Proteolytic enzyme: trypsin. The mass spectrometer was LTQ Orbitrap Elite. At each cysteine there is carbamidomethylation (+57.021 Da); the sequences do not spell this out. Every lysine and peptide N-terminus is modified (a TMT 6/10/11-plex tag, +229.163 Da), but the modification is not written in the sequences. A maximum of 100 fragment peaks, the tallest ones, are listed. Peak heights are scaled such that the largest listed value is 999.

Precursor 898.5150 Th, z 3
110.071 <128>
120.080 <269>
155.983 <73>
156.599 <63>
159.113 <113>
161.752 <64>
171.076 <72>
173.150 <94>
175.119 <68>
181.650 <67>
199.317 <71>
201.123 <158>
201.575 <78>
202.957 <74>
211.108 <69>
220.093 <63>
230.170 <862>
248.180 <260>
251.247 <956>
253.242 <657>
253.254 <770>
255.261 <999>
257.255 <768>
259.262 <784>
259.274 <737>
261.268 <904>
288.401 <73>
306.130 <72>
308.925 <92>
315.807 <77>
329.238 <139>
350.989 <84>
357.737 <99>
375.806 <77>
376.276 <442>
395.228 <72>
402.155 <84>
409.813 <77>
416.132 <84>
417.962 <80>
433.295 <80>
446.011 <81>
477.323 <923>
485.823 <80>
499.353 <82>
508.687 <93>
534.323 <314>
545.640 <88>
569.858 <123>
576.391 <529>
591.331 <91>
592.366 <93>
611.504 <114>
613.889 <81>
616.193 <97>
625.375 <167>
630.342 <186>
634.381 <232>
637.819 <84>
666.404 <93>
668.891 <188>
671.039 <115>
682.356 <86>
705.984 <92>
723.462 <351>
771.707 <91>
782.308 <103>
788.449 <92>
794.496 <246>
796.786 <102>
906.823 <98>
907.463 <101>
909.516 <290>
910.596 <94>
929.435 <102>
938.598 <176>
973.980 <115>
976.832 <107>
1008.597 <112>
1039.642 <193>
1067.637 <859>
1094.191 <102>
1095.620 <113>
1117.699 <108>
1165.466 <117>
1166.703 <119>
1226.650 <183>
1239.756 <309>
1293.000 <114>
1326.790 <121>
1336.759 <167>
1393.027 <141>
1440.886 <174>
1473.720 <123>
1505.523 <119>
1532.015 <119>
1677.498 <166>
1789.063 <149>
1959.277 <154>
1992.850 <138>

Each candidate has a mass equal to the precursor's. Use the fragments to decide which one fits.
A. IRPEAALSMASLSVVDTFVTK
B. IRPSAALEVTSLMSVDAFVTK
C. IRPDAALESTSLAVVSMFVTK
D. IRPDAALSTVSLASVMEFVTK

Chosen: B (IRPSAALEVTSLMSVDAFVTK). Count of matched b and y ions: 7 for A, 15 for B, 6 for C and 5 for D.

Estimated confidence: 0.99
Annotation: 477.323 (y2), 230.170 (whole tag), 1067.637 (b8), 576.391 (y3), 376.276 (y1), 723.462 (y4), 534.323 (b8^2+), 909.516 (y6), 120.080 (imm F), 794.496 (y5), 634.381 (b10^2+), 1039.642 (a8), 668.891 (b11-18^2+), 1226.650 (y9), 938.598 (b7), 625.375 (b10-18^2+), 1336.759 (b11-18), 1166.703 (b9), 1095.620 (y8), 1008.597 (y7), 910.596 (a7), 666.404 (b4-17), 499.353 (b2)